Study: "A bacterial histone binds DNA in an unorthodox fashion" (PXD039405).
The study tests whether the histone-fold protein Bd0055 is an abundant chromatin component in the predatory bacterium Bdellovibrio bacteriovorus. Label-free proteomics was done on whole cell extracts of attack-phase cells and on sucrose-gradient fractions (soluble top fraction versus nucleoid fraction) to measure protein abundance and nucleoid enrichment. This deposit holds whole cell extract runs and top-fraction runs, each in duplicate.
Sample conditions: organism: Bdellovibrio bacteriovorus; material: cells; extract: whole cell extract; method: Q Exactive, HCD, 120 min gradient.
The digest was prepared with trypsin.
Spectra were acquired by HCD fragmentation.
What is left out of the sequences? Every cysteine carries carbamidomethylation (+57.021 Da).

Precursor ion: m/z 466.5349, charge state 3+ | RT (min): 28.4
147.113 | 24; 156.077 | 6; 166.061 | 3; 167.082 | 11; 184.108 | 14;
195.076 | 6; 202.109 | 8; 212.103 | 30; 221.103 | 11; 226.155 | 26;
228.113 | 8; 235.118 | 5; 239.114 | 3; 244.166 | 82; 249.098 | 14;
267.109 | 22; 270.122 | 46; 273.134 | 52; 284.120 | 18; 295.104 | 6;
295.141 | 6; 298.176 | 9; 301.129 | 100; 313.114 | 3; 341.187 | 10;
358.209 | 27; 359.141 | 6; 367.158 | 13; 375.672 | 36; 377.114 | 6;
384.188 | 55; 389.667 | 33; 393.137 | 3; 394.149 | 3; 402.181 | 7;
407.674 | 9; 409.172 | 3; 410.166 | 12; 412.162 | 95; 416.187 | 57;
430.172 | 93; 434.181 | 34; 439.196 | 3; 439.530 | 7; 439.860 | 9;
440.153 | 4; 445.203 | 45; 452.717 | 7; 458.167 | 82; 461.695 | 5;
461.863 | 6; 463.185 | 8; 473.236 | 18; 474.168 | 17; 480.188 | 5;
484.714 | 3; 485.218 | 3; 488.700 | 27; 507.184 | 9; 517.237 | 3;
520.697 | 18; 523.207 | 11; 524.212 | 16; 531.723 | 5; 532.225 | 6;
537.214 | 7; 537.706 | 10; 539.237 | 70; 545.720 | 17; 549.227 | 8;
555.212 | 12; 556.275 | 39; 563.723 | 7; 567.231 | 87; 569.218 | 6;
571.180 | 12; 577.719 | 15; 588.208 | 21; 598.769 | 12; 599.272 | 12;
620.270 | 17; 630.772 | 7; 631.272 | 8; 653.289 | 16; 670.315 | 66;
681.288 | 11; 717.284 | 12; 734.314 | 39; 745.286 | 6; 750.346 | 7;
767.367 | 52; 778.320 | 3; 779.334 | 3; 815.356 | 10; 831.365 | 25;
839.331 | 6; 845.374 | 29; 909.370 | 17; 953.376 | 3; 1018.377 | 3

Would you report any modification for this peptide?
Yep: oxidation on M7.

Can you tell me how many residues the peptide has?
It has 11 residues.

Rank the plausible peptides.
1. HYEHPNM(ox)DNPK (high, 99%)

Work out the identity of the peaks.
y_1 at 147.113, y_2 at 244.166, y_3 at 358.209, y_4 at 473.236, y_5 at 620.270, y_6 at 734.314, y_7 at 831.365, y_7^2 at 416.187, y_8^2 at 484.714, y_10^2 at 630.772, b_2 at 301.129, b_3 at 430.172, b_4 at 567.231, b_4^2 at 284.120, b_6 at 778.320, b_6^2 at 389.667, b_7^2 at 463.185, b_8^2 at 520.697, b_9^2 at 577.719, y_2-18 at 226.155, y_4-18^2 at 228.113, y_5-64 at 556.275, y_6-64 at 670.315, y_6-17 at 717.284, y_7-64 at 767.367, y_7-64^2 at 384.188, y_7-17^2 at 407.674, y_8-64^2 at 452.717, y_10-64^2 at 598.769, b_3-18 at 412.162, a_2 at 273.134, a_3 at 402.181, a_4 at 539.237, parent-64^3 at 445.203, int PN-28 at 184.108, int PN at 212.103, int HP at 235.118, int EH-28 at 239.114, int EH-18 at 249.098, int EH at 267.109, int PNM(ox) at 359.141, int NM(ox)D at 377.114, int PNM(ox)D at 474.168, int PNM(ox)DN at 588.208, y_8^2 M+1 at 485.218, y_10-64^2 M+1 at 599.272, y_10^2 M+1 at 631.272